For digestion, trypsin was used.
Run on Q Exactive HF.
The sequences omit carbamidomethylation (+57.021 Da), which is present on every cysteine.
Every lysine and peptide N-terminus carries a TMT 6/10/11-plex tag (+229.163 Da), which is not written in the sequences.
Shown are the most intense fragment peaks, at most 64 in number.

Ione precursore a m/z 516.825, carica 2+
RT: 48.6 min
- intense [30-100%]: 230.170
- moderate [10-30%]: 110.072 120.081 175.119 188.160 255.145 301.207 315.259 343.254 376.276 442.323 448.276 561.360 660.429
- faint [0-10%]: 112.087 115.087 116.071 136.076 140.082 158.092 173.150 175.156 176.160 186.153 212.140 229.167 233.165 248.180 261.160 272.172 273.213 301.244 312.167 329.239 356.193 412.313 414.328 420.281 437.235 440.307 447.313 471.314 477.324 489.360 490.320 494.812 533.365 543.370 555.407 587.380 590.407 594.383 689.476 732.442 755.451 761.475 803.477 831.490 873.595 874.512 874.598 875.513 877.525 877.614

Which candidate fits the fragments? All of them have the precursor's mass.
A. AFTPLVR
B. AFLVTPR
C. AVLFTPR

Option: B; peptide: AFLVTPR.

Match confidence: 0.99
Fragment assignments: 230.170 [intact tag]; 561.360 [b3]; 448.276 [b2]; 255.145 [y2-NH3]; 175.119 [y1]; 301.207 [b1]; 660.429 [b4]; 120.081 [immonium F]; 272.172 [y2]; 273.213 [a1]; 158.092 [y1-NH3]; 533.365 [a3]; 112.087 [immonium R-NH3]; 420.281 [a2]; 732.442 [y6]; 356.193 [y3-NH3]; 761.475 [b5]